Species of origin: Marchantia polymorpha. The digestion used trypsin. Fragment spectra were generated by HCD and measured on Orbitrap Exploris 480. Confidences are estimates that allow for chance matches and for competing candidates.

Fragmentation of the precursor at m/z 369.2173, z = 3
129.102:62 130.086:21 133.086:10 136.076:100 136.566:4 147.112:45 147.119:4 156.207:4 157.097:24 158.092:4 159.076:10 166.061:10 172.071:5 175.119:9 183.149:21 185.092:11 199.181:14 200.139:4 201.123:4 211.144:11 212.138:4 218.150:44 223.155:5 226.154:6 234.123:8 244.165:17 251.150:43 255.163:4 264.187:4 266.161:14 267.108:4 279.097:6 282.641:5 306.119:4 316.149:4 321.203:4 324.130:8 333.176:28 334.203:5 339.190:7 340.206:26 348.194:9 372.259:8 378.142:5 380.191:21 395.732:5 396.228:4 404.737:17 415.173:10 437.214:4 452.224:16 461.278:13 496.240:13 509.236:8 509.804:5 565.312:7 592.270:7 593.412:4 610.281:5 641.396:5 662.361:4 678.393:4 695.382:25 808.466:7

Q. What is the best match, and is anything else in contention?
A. SPLLGEHKPK
P(correct): 0.99

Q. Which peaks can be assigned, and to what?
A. y1 (147.112); y2 (244.165); y3 (372.259); y4²⁺ (255.163); y6 (695.382); y6²⁺ (348.194); y7 (808.466); y7²⁺ (404.737); y8²⁺ (461.278); y9²⁺ (509.804); y9³⁺ (340.206); b2 (185.092); y1-H2O (129.102); y1-NH3 (130.086); y2-H2O (226.154); y6-H2O²⁺ (339.190); y7-H2O²⁺ (395.732); a2 (157.097); int(GEH-H2O) (306.119); int(GEH) (324.130); int(LGEH) (437.214); int(GEHK) (452.224)